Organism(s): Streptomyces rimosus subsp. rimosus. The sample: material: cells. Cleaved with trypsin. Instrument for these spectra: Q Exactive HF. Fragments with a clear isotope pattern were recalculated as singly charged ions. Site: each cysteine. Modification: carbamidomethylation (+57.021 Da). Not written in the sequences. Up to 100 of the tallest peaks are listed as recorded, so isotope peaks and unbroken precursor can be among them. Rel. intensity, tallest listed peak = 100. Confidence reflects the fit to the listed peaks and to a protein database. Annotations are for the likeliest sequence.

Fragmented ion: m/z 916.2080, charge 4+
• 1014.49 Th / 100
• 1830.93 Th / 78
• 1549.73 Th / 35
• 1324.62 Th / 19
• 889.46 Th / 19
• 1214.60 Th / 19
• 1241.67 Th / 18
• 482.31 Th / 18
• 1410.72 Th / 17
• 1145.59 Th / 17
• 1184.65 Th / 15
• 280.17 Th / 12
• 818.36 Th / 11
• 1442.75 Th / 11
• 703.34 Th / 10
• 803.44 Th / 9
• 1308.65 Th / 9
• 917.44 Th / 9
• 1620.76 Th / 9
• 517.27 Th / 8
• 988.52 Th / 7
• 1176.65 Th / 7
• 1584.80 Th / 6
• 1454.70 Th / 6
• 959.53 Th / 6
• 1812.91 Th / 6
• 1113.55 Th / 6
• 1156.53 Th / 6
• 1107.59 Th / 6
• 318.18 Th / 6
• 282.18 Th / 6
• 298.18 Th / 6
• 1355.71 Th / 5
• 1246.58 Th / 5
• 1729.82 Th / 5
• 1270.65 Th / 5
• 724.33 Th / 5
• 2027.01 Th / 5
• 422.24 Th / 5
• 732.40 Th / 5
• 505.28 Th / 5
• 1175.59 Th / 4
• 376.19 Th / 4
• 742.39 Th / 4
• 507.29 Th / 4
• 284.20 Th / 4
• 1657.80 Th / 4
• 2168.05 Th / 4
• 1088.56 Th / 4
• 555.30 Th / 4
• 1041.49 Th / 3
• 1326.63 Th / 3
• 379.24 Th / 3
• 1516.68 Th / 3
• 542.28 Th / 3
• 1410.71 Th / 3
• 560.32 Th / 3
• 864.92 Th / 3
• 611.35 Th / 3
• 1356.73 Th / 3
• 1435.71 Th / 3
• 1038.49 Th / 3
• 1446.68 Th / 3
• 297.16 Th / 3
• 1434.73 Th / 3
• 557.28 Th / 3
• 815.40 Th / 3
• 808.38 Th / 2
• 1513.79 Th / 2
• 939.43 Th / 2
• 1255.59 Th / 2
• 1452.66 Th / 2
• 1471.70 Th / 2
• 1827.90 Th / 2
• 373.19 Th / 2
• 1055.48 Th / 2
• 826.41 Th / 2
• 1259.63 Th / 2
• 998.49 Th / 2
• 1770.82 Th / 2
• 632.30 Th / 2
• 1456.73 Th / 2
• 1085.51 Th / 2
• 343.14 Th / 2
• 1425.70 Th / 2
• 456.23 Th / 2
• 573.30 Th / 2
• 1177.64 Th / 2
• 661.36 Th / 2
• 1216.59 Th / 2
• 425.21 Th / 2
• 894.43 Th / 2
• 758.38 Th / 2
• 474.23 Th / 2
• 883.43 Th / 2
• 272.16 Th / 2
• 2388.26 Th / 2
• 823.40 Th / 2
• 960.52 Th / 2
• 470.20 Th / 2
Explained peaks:
- 517.27: y5
- 632.30: y6 +D
- 703.34: y7 +A
- 818.36: y8 +D
- 1014.49: y10 +PV
- 1113.55: y11 +V
- 557.28: y11^2+
- 1214.60: y12 +T
- 1410.72: y14 +PV
- 373.19: b3 +IVC
- 474.23: b4 +T
- 573.30: b5 +V
- 1259.63: b12
- 1471.70: b14 +PD
- 1657.80: b15 +W
- 864.92: b16^2+ +A
- 1827.90: b17 +V
- 2027.01: b20 +AGA
- 456.23: b4-H2O
- 555.30: b5-H2O
- 998.49: b10-H2O
- 1454.70: b14-NH3
- 280.17: internal-PVT-H2O
- 297.16: internal-APQ
- 298.18: internal-PVT
- 422.24: internal-PQPV
- 470.20: internal-PDWA
Top candidate: IVCTVTGN(deam)GLKDPDWAVAGAPQPVTVPVDADAAAER
Confidence: moderate
Close rivals: -